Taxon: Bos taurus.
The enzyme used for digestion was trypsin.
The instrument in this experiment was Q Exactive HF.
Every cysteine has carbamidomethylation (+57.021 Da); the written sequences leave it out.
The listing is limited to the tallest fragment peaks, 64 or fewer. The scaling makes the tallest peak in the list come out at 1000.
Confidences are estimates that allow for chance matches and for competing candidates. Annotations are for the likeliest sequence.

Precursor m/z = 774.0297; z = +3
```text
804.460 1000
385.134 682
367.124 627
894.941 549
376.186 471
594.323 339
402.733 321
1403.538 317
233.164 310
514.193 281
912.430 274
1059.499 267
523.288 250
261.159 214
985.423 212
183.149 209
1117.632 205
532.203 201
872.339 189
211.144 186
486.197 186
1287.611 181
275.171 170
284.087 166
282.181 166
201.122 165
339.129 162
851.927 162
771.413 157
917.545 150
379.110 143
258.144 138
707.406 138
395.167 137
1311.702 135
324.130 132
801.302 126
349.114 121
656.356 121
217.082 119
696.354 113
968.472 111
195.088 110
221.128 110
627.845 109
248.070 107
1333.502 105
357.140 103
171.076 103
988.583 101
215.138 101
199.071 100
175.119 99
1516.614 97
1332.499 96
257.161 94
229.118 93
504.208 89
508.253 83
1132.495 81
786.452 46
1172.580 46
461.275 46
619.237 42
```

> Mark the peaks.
{"y2": 275.171, "y4": 523.288, "y5": 594.323, "y6": 707.406, "y7": 804.460, "y7++": 402.733, "y8": 917.545, "y9": 988.583, "y10": 1117.632, "y11++": 627.845, "y12": 1311.702, "y12++": 656.356, "y14++": 771.413, "y16++": 894.941, "y17++": 968.472, "b3": 284.087, "b4": 385.134, "b5": 532.203, "b6": 619.237, "b12": 1332.499, "b13": 1403.538, "b14": 1516.614, "y2-H2O": 257.161, "y2-NH3": 258.144, "y7-H2O": 786.452, "b4-H2O": 367.124, "b5-H2O": 514.193, "a4": 357.140, "a5": 504.208, "internal LP-CO": 183.149, "internal GH": 195.088, "internal DT-H2O": 199.071, "internal LP": 211.144, "internal DT": 217.082, "internal SC": 248.070, "internal ALP": 282.181, "internal GHE": 324.130, "internal SCM": 379.110, "internal GHEA": 395.167, "b12 iso1": 1333.502}

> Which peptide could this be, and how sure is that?
* [Gln->pyro-Glu]-QGDTFSCMVGHEALPLAFTQK: secure

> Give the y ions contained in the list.
y2, y4, y5, y6, y7, y8, y9, y10, y11, y12, y14, y16 and y17.

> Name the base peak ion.
Ion: y7. m/z: 804.460. Corresponds to the last 7 residues (PLAFTQK), charge 1+.

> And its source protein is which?
Ig-like domain-containing protein (A5D7Q2), residues 441 to 461 (shared; other genes: 1).

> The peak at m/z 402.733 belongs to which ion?
The signal at m/z 402.733 is annotated y7++: the last 7 residues (PLAFTQK), charge 2+.